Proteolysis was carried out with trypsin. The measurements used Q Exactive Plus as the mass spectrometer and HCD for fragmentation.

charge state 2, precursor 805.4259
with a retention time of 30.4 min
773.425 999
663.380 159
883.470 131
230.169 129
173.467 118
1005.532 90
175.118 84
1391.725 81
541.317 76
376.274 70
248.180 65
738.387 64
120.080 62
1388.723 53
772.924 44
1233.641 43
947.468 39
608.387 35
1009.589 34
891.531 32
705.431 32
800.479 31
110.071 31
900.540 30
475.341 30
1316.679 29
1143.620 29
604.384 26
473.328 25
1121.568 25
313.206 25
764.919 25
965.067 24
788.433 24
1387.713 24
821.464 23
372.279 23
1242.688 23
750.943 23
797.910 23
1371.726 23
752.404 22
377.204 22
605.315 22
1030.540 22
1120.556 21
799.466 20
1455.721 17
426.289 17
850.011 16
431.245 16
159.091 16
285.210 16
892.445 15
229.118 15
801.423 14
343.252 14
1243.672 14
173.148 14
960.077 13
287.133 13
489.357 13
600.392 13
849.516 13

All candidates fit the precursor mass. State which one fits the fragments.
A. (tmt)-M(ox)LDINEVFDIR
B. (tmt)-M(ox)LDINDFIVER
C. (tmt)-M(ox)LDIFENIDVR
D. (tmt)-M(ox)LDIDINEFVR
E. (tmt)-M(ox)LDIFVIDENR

B.

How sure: near certain, 99%
Assignments:
imm. F: 120.080
y1: 175.118
whole tag: 230.169
y2-NH3: 287.133
b1: 377.204
b2-CH4SO: 426.289
b3-CH4SO: 541.317
b3: 605.315
y5: 663.380
parent-CH4SO++: 773.425
b6-CH4SO: 883.470
y7: 892.445
b6: 947.468
y8: 1005.532
b7-CH4SO: 1030.540
y9: 1120.556
y9 iso1: 1121.568
b8-CH4SO: 1143.620
y10: 1233.641
b9-CH4SO: 1242.688
b10-CH4SO: 1371.726